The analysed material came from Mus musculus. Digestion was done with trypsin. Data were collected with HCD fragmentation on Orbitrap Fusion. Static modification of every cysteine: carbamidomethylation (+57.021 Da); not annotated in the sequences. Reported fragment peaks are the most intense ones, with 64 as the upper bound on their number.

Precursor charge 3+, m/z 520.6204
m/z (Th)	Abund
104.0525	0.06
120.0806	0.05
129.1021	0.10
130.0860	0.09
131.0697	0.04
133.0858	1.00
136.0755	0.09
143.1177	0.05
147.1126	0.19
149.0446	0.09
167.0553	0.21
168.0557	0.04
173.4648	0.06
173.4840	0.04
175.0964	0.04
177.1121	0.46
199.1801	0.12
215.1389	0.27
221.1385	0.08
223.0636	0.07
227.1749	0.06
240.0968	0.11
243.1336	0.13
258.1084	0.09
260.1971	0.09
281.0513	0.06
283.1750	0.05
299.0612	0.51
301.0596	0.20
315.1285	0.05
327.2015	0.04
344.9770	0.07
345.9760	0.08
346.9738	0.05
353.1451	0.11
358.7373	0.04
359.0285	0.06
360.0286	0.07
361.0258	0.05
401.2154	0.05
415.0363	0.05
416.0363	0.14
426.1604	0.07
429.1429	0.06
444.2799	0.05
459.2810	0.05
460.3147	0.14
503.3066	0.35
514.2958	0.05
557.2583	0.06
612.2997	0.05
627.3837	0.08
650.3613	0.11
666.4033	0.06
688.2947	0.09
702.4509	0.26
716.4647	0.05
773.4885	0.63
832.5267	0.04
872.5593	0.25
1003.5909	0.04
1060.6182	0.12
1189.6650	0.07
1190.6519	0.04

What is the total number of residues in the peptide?
Peptide length = 13 residues.

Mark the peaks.
147.11 = y1 | 260.20 = y2 | 460.31 = y4 | 702.45 = y5 | 773.49 = y6 | 872.56 = y7 | 1003.59 = y8 | 1060.62 = y9 | 1189.67 = y10 | 243.13 = b2 | 557.26 = b5 | 688.29 = b6 | 129.10 = y1-H2O | 130.09 = y1-NH3 | 650.36 = y11-H2O++ | 215.14 = a2 | 315.13 = QEG internal | 401.22 = AK[GG]S internal | 514.30 = AK[GG]SL internal | 104.05 = imm(M)

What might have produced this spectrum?
- LEQEGMVAK[GG]SLIK: 0.99

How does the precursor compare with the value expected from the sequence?
m/z calculated: 520.6202. Resulting error: +0.3 ppm.

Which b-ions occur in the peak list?
b2, b5 and b6.

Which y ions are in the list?
y1, y2, y4, y5, y6, y7, y8, y9 and y10.

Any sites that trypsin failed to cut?
No.